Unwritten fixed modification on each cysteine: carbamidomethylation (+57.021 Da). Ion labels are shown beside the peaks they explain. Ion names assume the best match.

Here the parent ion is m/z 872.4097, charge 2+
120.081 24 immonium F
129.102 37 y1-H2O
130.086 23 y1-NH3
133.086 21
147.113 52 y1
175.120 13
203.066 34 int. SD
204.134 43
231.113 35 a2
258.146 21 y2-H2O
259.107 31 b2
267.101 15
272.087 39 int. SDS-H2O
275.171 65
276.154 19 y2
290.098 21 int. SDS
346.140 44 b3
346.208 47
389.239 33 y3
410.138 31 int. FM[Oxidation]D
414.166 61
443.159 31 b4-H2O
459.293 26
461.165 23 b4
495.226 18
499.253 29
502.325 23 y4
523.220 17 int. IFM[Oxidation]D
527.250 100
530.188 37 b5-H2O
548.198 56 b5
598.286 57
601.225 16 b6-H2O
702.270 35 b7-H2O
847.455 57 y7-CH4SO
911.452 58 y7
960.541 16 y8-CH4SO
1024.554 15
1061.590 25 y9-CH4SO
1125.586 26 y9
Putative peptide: [Gln->pyro-Glu]-QFSDSATIFM[Oxidation]DILEK
Reliability: near certain, 99%
Other contenders: none
Modifications: cyclisation to pyroglutamate on the N-terminus and oxidation on M10 | Molecular formula: C78H118N16O27S | Calculated mass: 1742.8073 Da | Error: -1.4 ppm | Explained intensity: 63% | Bonds covered: 10 of 14

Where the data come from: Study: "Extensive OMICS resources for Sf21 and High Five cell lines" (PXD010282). Species listed for the study: Spodoptera frugiperda and Trichoplusia ni. Sample conditions: strain: Sf21; material: cells; extract: tryptic peptides, high pH reversed-phase prefractionated; method: MaxQuant Andromeda peak list, HCD FTMS. Enzyme: trypsin. Multiply charged fragments may be listed at their singly charged m/z, since the data were charge-deconvoluted.